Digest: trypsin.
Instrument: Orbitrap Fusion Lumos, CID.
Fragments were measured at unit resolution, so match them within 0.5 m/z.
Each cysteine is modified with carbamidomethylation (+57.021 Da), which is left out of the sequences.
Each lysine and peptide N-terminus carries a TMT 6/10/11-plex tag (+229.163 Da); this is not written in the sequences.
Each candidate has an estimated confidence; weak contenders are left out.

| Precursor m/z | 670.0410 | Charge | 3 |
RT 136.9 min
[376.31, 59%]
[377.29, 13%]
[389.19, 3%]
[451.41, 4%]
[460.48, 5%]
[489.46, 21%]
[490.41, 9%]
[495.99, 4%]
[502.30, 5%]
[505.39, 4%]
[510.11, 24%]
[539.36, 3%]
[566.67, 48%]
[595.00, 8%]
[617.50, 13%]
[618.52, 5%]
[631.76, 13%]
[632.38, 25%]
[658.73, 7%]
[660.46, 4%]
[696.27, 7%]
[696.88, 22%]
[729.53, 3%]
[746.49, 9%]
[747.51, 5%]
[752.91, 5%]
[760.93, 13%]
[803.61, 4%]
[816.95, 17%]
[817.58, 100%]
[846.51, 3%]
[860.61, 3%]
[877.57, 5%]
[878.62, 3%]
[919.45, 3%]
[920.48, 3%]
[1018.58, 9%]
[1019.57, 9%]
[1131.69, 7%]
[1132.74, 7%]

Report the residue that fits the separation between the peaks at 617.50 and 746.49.
The gap is 128.99, which matches glutamate (E), residue mass 129.04.

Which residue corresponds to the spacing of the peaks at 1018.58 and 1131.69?
The gap amounts to 113.11; the matching residue is leucine or isoleucine (L/I) at residue mass 113.08.

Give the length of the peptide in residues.
The peptide has 14 residues.

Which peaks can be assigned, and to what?
376.31 = y1+, 566.67 = b9++, 510.11 = b8++, 489.46 = y2+, 631.76 = b10++, 377.29 = y1+ M+1, 617.50 = y3+, 490.41 = y2+ M+1, 746.49 = y4+, 1018.58 = b8+, 1131.69 = b9+, 618.52 = y3+ M+1, 877.57 = y5+, 747.51 = y4+ M+1, 451.41 = b7-H2O++, 660.46 = b4+, 495.99 = y6++, 878.62 = y5+ M+1, 919.45 = b7+, 860.61 = y5-NH3+, 729.53 = y4-NH3+

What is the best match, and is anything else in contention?
ETEATSAVLMEQIK
Reliability: firm, 99%
Other contenders: none

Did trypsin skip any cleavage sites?
None.

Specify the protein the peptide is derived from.
RANBP2-like and GRIP domain-containing protein 1 (RGPD1, P0DJD0), residues 1659 to 1672; number of other genes with the same peptide: 1.

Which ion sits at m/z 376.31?
The ion observed at m/z 376.31 is y1+. It represents the last residue (K), charge 1+.

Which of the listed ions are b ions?
b4, b7, b8, b9 and b10.